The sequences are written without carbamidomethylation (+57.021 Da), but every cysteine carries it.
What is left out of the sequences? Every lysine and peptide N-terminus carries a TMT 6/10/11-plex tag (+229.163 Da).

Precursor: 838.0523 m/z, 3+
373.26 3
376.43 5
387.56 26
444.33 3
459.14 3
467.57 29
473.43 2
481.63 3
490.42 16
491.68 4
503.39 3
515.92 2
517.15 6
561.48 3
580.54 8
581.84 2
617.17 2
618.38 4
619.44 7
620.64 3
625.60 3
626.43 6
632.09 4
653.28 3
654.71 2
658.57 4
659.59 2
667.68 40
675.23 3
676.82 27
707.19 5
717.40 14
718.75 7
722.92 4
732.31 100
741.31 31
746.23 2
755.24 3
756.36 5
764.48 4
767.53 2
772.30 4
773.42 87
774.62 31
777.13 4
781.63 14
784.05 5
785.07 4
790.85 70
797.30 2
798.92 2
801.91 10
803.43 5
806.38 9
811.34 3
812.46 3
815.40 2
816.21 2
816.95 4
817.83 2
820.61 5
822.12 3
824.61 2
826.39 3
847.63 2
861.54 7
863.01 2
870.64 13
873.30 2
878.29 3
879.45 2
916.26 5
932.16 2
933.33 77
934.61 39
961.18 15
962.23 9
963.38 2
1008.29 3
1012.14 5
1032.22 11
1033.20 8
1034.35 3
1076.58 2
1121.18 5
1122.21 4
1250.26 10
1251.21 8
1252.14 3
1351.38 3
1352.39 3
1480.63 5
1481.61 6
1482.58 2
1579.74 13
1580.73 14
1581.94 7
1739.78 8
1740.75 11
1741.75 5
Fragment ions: 376.43: y1 +K; 490.42: y2 +N; 619.44: y3 +E; 773.42: y5 +PG; 387.56: y5^2; 933.33: y6 +C; 467.57: y6^2; 1032.22: y7 +V; 503.39: b2 +CL; 618.38: b3 +D; 717.40: b4 +V; 961.18: b6 +DE; 1250.26: b8 +CE; 1480.63: b10 +TE; 741.31: b10^2; 1579.74: b11 +V; 1739.78: b12 +C; 870.64: b12^2; 756.36: y5-17; 667.68: b9-18^2; 781.63: b11-18^2; 620.64: y3 M+1; 962.23: b6 M+1; 1033.20: y7 M+1; 1251.21: b8 M+1; 1481.61: b10 M+1; 1580.73: b11 M+1
Ranked matches:
* CLDVDECETEVCPGENK (99%)
PTMs: only the fixed ones; Calculated monoisotopic mass: 2511.1333 Da; Precursor mass error: +0.7 ppm; Intensity explained: 48%; Bonds covered: 11 of 16; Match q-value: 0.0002; From protein: Protein disulfide isomerase CRELD1 (CRELD1, Q96HD1); Residues: 303-319

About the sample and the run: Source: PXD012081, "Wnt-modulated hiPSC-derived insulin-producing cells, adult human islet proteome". The sample derives from Homo sapiens. Sample conditions: run type: fraction series; material: hiPSC-derived pancreatic endocrine cells and adult pancreatic islets (mixed in TMT pool); extract: basic pH reversed-phase peptide fraction. Digest: trypsin. Tandem mass spectra were obtained on Orbitrap Fusion by means of CID fragmentation. Fragment masses are of low resolution, good to about 0.5 m/z.